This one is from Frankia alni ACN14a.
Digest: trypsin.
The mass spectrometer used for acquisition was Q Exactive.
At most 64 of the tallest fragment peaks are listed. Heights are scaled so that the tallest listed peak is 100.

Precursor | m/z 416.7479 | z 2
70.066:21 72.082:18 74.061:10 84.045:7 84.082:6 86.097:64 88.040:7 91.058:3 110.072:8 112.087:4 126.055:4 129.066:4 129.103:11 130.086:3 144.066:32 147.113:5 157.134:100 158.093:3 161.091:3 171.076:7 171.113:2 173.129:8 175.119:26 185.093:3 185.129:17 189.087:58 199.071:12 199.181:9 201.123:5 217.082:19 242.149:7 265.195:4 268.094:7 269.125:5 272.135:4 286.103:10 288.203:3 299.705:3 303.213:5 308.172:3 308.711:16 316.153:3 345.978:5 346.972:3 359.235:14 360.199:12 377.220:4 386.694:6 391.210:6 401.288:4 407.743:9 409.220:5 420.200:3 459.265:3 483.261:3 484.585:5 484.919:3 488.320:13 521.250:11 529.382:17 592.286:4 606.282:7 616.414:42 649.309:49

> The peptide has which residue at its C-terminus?
The residue is lysine (K).

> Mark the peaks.
147.113: y(1) +K | 303.213: y(2) +R | 529.382: y(4) +LL | 265.195: y(4)++ | 616.414: y(5) +S | 308.711: y(5)++ | 359.235: y(6)++ +T | 217.082: b(2) +DT | 129.103: y(1)-H2O | 130.086: y(1)-NH3 | 299.705: y(5)-H2O++ | 199.071: b(2)-H2O | 286.103: b(3)-H2O | 88.040: a(1) | 189.087: a(2) | 407.743: prec-H2O++ | 74.061: imm T | 84.082: imm K-NH3 | 86.097: imm L/I | 112.087: imm R-NH3

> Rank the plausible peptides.
DTSLLRK
Chance of being right: 0.99
Close rivals: none found

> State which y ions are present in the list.
y1, y2, y4, y5 and y6.

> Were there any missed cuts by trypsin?
1 altogether: after R6.

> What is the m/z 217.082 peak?
m/z 217.082 represents b(2), namely the first 2 residues (DT), charge 1+.

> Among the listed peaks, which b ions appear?
b2.